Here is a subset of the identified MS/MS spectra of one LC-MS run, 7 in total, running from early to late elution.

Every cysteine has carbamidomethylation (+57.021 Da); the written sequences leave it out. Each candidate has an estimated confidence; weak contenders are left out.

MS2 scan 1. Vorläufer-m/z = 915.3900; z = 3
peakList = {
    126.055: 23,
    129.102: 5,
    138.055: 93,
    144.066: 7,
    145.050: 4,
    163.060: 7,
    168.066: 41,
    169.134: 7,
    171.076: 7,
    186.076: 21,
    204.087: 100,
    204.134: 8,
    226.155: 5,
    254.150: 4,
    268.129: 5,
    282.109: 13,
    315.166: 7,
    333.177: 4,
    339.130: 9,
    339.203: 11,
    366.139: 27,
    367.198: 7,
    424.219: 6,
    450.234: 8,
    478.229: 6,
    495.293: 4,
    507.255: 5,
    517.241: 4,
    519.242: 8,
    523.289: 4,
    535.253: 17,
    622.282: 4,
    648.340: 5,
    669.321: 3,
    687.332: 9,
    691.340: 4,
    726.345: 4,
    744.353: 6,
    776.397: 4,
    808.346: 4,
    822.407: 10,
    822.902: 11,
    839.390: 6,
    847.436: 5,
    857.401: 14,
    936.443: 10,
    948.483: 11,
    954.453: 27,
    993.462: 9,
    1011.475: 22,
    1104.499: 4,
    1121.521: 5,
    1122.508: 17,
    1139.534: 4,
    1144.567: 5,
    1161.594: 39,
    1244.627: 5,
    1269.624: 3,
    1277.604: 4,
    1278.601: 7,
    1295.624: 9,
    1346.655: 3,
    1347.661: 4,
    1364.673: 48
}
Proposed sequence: N(HexNAc3Hex6)VTAQICIDK at M+1 (prob. 90%)
Peak labels:
m/z 535.253: y4
m/z 268.129: y4 2+
m/z 648.340: y5 +I
m/z 776.397: y6 +Q
m/z 847.436: y7 +A
m/z 424.219: y7 2+
m/z 948.483: y8 +T
m/z 315.166: b3 +NVT
m/z 129.102: y1-H2O
m/z 517.241: y4-H2O
m/z 138.055: ox HexNAc fragment
m/z 144.066: ox HexNAc fragment
m/z 168.066: ox HexNAc-2H2O
m/z 186.076: ox HexNAc-H2O
m/z 204.087: ox HexNAc
m/z 366.139: ox HexHexNAc
m/z 1161.594: Y0
m/z 1364.673: Y1

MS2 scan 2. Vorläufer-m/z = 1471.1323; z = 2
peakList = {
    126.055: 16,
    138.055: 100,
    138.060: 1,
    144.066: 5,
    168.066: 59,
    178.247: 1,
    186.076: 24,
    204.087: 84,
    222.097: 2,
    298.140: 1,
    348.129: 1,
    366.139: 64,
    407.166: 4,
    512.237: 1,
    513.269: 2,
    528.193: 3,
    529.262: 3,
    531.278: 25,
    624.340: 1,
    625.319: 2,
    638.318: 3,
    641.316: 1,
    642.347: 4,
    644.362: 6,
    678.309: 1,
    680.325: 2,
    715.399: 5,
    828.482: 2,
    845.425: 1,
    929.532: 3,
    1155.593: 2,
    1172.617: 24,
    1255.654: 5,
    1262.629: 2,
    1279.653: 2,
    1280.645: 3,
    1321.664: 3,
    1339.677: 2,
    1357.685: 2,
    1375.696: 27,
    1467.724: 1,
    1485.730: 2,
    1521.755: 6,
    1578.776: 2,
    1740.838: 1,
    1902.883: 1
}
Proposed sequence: N(HexNAc4Hex5Fuc1)ETLALPAESK (prob. 90%)
Peak labels:
m/z 531.278: y5
m/z 644.362: y6 +L
m/z 715.399: y7 +A
m/z 828.482: y8 +L
m/z 929.532: y9 +T
m/z 529.262: b5
m/z 642.347: b6 +L
m/z 513.269: y5-H2O
m/z 512.237: b5-NH3
m/z 624.340: b6-H2O
m/z 625.319: b6-NH3
m/z 138.055: ox HexNAc fragment
m/z 144.066: ox HexNAc fragment
m/z 168.066: ox HexNAc-2H2O
m/z 186.076: ox HexNAc-H2O
m/z 204.087: ox HexNAc
m/z 366.139: ox HexHexNAc
m/z 528.193: ox Hex2HexNAc
m/z 1172.617: Y0
m/z 1375.696: Y1
m/z 1521.755: Y1+Fuc
m/z 1578.776: Y2
m/z 1740.838: Y3
m/z 1902.883: Y4
m/z 298.140: internal PAE

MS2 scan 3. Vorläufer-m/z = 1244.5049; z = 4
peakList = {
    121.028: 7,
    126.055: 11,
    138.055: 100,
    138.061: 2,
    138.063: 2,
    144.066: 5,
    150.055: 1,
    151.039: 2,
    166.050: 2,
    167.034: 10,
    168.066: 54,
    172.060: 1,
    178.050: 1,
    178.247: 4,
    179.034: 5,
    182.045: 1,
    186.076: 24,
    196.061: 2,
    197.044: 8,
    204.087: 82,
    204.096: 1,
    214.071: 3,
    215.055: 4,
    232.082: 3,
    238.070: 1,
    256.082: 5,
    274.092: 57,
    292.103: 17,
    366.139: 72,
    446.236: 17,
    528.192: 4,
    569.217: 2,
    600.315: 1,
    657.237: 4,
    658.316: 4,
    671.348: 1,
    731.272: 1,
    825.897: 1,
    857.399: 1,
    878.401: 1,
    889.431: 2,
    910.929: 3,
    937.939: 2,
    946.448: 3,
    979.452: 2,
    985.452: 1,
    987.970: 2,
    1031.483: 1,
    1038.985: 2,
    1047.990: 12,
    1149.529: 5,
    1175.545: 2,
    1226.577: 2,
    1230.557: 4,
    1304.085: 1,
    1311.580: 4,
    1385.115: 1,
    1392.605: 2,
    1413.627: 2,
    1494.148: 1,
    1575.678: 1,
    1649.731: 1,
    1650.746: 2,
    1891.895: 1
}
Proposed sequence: TVYVHAN(HexNAc6Hex7Fuc1NeuAc2)QTGYPDPSSR at M+2 (prob. 90%)
Peak labels:
m/z 446.236: y4
m/z 658.316: y6 +PD
m/z 878.401: y8 +GY
m/z 979.452: y9 +T
m/z 600.315: b5
m/z 671.348: b6 +A
m/z 138.055: ox HexNAc fragment
m/z 144.066: ox HexNAc fragment
m/z 168.066: ox HexNAc-2H2O
m/z 186.076: ox HexNAc-H2O
m/z 204.087: ox HexNAc
m/z 274.092: ox NeuAc-H2O
m/z 292.103: ox NeuAc
m/z 366.139: ox HexHexNAc
m/z 528.192: ox Hex2HexNAc
m/z 657.237: ox HexHexNAcNeuAc
m/z 946.448: Y0 2+
m/z 1047.990: Y1 2+
m/z 1149.529: Y2 2+
m/z 1230.557: Y3 2+
m/z 1311.580: Y4 2+
m/z 1392.605: Y5 2+
m/z 1891.895: Y0

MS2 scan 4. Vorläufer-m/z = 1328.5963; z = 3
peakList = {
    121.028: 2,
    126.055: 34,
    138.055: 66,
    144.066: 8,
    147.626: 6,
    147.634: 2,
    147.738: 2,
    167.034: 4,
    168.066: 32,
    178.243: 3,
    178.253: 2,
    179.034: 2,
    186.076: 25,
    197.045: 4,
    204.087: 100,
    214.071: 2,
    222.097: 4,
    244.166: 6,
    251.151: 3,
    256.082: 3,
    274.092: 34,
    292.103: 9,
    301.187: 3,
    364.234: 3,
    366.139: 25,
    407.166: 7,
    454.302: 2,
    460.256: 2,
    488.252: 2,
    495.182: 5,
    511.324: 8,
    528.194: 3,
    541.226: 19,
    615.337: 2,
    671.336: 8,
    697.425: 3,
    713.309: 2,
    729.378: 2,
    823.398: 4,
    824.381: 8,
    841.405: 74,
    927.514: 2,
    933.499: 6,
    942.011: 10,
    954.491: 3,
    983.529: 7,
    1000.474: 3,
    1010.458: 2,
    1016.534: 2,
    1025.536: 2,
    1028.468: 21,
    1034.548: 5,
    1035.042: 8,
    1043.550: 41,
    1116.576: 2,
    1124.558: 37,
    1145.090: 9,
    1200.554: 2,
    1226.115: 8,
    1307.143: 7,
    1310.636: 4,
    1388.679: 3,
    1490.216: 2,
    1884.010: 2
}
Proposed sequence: LHINHNN(HexNAc5Hex4Fuc1NeuAc1)LTESVGPLPK (prob. 90%)
Peak labels:
m/z 244.166: y2 +PK
m/z 454.302: y4 +PL
m/z 511.324: y5 +G
m/z 697.425: y7 +SV
m/z 927.514: y9 +TE
m/z 251.151: b2 +LH
m/z 364.234: b3 +I
m/z 615.337: b5 +NH
m/z 729.378: b6 +N
m/z 138.055: ox HexNAc fragment
m/z 144.066: ox HexNAc fragment
m/z 168.066: ox HexNAc-2H2O
m/z 186.076: ox HexNAc-H2O
m/z 204.087: ox HexNAc
m/z 274.092: ox NeuAc-H2O
m/z 292.103: ox NeuAc
m/z 366.139: ox HexHexNAc
m/z 528.194: ox Hex2HexNAc
m/z 942.011: Y0 2+
m/z 1043.550: Y1 2+
m/z 1116.576: Y1+Fuc 2+
m/z 1145.090: Y2 2+
m/z 1226.115: Y3 2+
m/z 1307.143: Y4 2+

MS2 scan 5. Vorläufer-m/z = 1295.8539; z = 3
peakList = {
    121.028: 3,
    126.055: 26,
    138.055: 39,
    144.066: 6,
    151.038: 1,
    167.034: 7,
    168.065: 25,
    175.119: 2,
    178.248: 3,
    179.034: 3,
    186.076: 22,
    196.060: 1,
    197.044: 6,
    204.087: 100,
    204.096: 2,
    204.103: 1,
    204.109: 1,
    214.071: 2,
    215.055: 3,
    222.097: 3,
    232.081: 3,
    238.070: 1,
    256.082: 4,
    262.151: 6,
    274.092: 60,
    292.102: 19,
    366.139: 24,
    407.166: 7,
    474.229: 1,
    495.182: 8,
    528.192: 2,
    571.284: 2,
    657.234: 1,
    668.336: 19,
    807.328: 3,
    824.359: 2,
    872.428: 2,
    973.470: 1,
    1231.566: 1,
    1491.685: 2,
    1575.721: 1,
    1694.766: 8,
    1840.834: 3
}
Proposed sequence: FEN(HexNAc5Hex4Fuc1NeuAc2)QTGFPPPDSR at M+2 (prob. 90%)
Peak labels:
m/z 175.119: y1 +R
m/z 262.151: y2 +S
m/z 474.229: y4 +PD
m/z 571.284: y5 +P
m/z 668.336: y6 +P
m/z 872.428: y8 +GF
m/z 973.470: y9 +T
m/z 824.359: b7
m/z 807.328: b7-NH3
m/z 138.055: ox HexNAc fragment
m/z 144.066: ox HexNAc fragment
m/z 168.065: ox HexNAc-2H2O
m/z 186.076: ox HexNAc-H2O
m/z 204.087: ox HexNAc
m/z 274.092: ox NeuAc-H2O
m/z 292.102: ox NeuAc
m/z 366.139: ox HexHexNAc
m/z 528.192: ox Hex2HexNAc
m/z 657.234: ox HexHexNAcNeuAc
m/z 1491.685: Y0
m/z 1694.766: Y1
m/z 1840.834: Y1+Fuc

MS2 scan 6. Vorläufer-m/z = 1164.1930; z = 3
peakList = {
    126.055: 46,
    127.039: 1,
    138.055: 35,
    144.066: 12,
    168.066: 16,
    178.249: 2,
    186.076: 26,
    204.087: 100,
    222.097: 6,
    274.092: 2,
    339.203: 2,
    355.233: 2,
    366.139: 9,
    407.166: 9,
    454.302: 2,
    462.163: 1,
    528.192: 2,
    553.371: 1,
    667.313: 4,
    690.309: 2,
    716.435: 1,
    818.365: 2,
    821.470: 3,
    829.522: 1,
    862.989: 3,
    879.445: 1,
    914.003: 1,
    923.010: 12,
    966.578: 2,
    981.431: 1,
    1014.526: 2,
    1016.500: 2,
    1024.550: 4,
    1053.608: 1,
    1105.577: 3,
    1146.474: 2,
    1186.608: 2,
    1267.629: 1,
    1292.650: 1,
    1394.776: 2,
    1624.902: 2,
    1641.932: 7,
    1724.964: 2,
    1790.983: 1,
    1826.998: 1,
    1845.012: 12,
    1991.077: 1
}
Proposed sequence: LLQVVYLHSNN(HexNAc2Hex8Fuc1)ITK (prob. 90%)
Peak labels:
m/z 355.233: b3 +LLQ
m/z 454.302: b4 +V
m/z 553.371: b5 +V
m/z 716.435: b6 +Y
m/z 829.522: b7 +L
m/z 966.578: b8 +H
m/z 1053.608: b9 +S
m/z 1394.776: b12 +NNI
m/z 138.055: ox HexNAc fragment
m/z 144.066: ox HexNAc fragment
m/z 168.066: ox HexNAc-2H2O
m/z 186.076: ox HexNAc-H2O
m/z 204.087: ox HexNAc
m/z 366.139: ox HexHexNAc
m/z 528.192: ox Hex2HexNAc
m/z 821.470: Y0 2+
m/z 923.010: Y1 2+
m/z 1024.550: Y2 2+
m/z 1105.577: Y3 2+
m/z 1186.608: Y4 2+
m/z 1267.629: Y5 2+
m/z 1641.932: Y0
m/z 1845.012: Y1
m/z 1991.077: Y1+Fuc

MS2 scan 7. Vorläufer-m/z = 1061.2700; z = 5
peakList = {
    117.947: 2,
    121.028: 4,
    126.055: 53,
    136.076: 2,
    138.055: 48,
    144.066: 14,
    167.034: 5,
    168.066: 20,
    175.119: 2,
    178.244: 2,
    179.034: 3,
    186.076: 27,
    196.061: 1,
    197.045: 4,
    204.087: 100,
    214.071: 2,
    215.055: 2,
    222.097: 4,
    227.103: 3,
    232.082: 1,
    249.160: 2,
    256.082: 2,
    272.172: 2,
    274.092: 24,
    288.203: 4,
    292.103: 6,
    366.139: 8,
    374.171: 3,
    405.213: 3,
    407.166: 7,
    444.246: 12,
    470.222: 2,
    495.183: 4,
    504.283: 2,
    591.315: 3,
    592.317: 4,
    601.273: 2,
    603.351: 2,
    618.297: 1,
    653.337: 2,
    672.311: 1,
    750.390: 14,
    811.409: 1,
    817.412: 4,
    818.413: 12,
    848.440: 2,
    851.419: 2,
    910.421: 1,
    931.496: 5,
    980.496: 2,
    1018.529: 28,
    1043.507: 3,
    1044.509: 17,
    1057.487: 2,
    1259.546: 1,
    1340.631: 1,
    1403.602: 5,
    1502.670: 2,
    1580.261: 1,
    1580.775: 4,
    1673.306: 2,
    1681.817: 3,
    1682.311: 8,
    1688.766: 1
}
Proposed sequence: YIQVVYLHNNNISVVGSSDFCPPGHNTK, glycosylated (about 2143 Da of glycan, composition uncertain) (prob. 90%)
Peak labels:
m/z 653.337: y6
m/z 750.390: y7 +P
m/z 910.421: y8 +C
m/z 1057.487: y9 +F
m/z 1259.546: y11 +SD
m/z 1403.602: y13 +GS
m/z 1502.670: y14 +V
m/z 1688.766: y16 +SV
m/z 405.213: b3 +YIQ
m/z 504.283: b4 +V
m/z 603.351: b5 +V
m/z 1043.507: b19-NH3 2+
m/z 249.160: a2
m/z 138.055: ox HexNAc fragment
m/z 144.066: ox HexNAc fragment
m/z 168.066: ox HexNAc-2H2O
m/z 186.076: ox HexNAc-H2O
m/z 204.087: ox HexNAc
m/z 366.139: ox HexHexNAc
m/z 1580.261: Y0 2+
m/z 1681.817: Y1 2+
m/z 136.076: Y immonium
m/z 1580.775: Y0 2+ iso1
m/z 1682.311: Y1 2+ iso1

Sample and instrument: The sample comes from Homo sapiens. Spatial proteomics of human lumbar intervertebral discs from a young and an aged cadaver, sampling 11 locations (outer and inner annulus fibrosus, nucleus pulposus and transition zone) across three disc levels to build a reference proteome and describe age-related changes. Sample details: material: intervertebral disc; extract: 4M guanidine hydrochloride extract, tryptic peptides; fraction: high pH reversed-phase fraction 2. Protease used: trypsin. Mass spectrometer: Orbitrap Fusion Lumos. Fragmentation method: HCD.